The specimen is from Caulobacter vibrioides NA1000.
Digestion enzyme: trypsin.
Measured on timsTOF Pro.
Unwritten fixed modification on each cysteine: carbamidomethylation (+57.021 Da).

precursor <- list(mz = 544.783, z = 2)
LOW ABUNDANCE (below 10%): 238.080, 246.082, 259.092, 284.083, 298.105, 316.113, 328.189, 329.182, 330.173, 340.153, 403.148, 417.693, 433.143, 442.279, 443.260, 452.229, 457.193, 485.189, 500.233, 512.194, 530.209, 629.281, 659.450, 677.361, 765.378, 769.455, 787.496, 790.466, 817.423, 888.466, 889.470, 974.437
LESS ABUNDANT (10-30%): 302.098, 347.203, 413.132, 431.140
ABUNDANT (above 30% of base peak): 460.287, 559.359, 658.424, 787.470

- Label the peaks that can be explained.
  y3 +TAR = 347.203, y4 +L = 460.287, y5 +V = 559.359, y6 +V = 658.424, y7 +E = 787.470, b3 +DGE = 302.098, b4 +E = 431.140, b5 +V = 530.209, b6 +V = 629.281, y4-H2O = 442.279, y4-NH3 = 443.260, y7-H2O = 769.455, b4-H2O = 413.132, b5-H2O = 512.194, a4 = 403.148, int EE = 259.092, int GEE-H2O = 298.105, int GEE = 316.113, int EVV = 328.189

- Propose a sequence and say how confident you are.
  DGEEVVLTAR
Estimated probability: 99%
Other possibilities: none found

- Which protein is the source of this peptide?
  Two-component response regulator protein (CCNA_01351, A0A0H3C6A7), residues 155 to 164.

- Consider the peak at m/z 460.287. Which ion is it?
  The m/z 460.287 peak is y4, meaning the last 4 residues (LTAR), charge 1+.

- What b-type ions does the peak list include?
  b3, b4, b5 and b6.

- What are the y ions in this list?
  y3, y4, y5, y6 and y7.